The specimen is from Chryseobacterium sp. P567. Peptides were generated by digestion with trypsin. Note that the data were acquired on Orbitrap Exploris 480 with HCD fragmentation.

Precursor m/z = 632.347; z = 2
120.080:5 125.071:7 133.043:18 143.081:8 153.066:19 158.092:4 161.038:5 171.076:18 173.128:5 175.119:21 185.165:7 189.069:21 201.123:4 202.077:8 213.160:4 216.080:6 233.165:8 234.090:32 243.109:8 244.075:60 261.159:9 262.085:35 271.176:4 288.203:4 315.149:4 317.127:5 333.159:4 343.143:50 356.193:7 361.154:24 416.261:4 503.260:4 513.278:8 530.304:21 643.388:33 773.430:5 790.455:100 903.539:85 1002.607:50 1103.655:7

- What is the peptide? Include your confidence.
  * C(cam)TVIFINQLR: 0.99

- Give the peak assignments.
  {"790.455": "y6", "903.539": "y7", "244.075": "b2-H2O", "343.143": "b3-H2O", "1002.607": "y8", "262.085": "b2", "643.388": "y5", "234.090": "a2", "361.154": "b3", "175.119": "y1", "530.304": "y4", "133.043": "a1", "261.159": "int IF", "233.165": "int IF-CO", "243.109": "int NQ", "513.278": "y4-NH3", "1103.655": "y9", "356.193": "int INQ", "185.165": "int VI-CO", "120.080": "Imm-F", "773.430": "y6-NH3", "173.128": "int TV-CO", "333.159": "a3", "503.260": "int FINQ", "271.176": "y2-NH3", "416.261": "y3", "288.203": "y2", "158.092": "y1-NH3", "201.123": "int TV", "213.160": "int VI"}

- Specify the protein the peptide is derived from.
  Protein RecA (recA, A0A0N1KSQ5, Chryseobacterium indologenes), residues 189 to 198; number of other genes with the same peptide: 1.

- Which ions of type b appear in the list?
  b2 and b3.